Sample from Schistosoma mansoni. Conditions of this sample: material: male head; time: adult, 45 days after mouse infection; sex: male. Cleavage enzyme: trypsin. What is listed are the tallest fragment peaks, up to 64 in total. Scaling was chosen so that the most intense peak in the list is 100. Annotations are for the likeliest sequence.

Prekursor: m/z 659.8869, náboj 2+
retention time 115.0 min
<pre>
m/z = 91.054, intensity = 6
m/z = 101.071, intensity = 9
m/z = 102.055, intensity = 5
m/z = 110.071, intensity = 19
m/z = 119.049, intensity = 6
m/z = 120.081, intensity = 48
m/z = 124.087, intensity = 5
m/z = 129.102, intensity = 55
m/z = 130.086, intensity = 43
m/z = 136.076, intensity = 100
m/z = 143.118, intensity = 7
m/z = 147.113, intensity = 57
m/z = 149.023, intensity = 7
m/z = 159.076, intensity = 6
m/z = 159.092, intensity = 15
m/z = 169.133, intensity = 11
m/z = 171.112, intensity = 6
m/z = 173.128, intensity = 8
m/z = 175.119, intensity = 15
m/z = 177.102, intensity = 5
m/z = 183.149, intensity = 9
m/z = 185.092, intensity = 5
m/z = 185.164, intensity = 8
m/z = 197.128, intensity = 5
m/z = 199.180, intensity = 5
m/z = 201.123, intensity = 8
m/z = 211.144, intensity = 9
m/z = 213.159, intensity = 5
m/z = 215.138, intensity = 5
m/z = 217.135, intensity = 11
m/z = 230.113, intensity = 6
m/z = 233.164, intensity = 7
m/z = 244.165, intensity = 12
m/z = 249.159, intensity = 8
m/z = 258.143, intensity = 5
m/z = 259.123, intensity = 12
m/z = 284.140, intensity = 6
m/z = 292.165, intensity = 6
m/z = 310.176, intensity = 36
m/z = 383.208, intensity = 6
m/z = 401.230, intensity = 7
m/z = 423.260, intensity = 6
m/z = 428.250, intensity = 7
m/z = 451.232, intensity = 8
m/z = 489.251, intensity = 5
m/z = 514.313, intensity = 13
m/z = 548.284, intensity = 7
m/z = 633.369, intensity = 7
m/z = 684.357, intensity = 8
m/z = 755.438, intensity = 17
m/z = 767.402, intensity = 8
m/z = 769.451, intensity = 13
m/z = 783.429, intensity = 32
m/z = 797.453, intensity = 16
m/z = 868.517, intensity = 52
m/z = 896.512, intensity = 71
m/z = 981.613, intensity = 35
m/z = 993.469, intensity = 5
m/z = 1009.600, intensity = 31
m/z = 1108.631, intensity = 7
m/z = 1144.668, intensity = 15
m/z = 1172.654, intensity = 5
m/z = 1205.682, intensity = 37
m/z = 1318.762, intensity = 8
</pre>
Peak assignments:
immonium F 120.081
y1-H2O 129.102
y1-NH3 130.086
immonium Y 136.076
y1 147.113
immonium W 159.092
a2 183.149
VL-CO internal 185.164
b2 211.144
VL internal 213.159
PW internal 284.140
y2-H2O 292.165
y2 310.176
PWV internal 383.208
PFR internal 401.230
y3 423.260
b4 514.313
PFRPW internal 684.357
a6 769.451
PFRPWV internal 783.429
b6 797.453
a7 868.517
b7 896.512
b8 1009.600
y8 1108.631
a9 1144.668
b9 1172.654
y9 1205.682
precursor 1318.762
Proposed sequence: IPFRPWVLYK
Certainty: firm
Mods: none; Calculated mass: 1317.7598 Da; Mass error: -0.4 ppm; Share of listed intensity explained: 71%; Backbone bonds with an ion: 7 of 9; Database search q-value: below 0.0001; Protein match: DUF3800 domain-containing protein (G4LX23)